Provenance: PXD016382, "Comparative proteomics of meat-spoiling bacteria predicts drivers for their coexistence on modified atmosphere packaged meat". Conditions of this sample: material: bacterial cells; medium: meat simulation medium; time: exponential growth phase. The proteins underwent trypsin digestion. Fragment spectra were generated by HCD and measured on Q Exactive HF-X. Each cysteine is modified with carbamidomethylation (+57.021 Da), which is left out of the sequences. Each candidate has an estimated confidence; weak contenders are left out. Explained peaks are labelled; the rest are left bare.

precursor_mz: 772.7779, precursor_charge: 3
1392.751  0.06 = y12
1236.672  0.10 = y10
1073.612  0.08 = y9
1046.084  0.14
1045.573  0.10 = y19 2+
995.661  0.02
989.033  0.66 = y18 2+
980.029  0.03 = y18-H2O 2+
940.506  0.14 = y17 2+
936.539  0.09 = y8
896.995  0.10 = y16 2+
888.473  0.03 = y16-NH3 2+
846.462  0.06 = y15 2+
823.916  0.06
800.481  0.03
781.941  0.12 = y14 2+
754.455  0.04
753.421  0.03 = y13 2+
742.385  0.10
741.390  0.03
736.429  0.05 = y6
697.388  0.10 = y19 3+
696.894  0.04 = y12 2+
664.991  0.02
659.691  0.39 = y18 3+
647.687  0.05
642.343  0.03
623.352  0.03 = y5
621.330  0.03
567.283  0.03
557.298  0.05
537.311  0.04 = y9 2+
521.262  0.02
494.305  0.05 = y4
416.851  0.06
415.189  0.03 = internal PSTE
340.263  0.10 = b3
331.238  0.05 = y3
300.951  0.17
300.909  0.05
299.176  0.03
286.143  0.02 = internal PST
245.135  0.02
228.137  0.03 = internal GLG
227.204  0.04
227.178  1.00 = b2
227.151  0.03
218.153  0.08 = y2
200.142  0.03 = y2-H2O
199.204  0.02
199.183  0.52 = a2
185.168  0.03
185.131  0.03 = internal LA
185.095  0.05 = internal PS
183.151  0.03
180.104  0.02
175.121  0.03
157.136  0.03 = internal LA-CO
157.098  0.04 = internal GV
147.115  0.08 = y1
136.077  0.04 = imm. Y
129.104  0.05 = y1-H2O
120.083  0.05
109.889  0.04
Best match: LLLPSTEGLGVYHSIIEYLAK
Confidence: high
Modifications: none; Calculated mass: 2315.2777 Da; Precursor mass error: +14.7 ppm; Backbone bonds with an ion: 17 of 20; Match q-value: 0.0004; Species: Carnobacterium maltaromaticum; Observed mass: 2315.312 Da